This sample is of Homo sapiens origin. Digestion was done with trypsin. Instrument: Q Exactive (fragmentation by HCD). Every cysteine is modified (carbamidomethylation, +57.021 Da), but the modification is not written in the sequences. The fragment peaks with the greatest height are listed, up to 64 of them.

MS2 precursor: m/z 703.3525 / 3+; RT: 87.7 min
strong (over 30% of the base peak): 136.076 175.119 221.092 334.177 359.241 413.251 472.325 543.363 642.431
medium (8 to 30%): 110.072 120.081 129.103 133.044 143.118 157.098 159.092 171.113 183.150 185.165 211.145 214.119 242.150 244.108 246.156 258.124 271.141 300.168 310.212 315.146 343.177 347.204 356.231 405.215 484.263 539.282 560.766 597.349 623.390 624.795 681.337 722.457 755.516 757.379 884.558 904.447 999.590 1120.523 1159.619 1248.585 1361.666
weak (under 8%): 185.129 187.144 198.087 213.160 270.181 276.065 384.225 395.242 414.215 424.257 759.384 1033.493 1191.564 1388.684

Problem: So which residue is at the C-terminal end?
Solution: Arginine (R)

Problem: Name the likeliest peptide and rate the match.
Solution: YGIAWGVLGASEFCLHTAR [almost certain, 99%]

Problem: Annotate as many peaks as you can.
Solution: y1 175.119, y2 246.156, y3 347.204, y4 484.263, y5 597.349, y6 757.379, y7 904.447, y8 1033.493, y9 1120.523, y9(2+) 560.766, y10 1191.564, y11 1248.585, y11(2+) 624.795, y12 1361.666, y12(2+) 681.337, y14(2+) 759.384, b2 221.092, b3 334.177, b4 405.215, int GIA 242.150, int GVL 270.181, int AWG 315.146, int WGV 343.177, int AWGV 414.215, H immonium 110.072, F immonium 120.081, C(cam) immonium 133.044, Y immonium 136.076, W immonium 159.092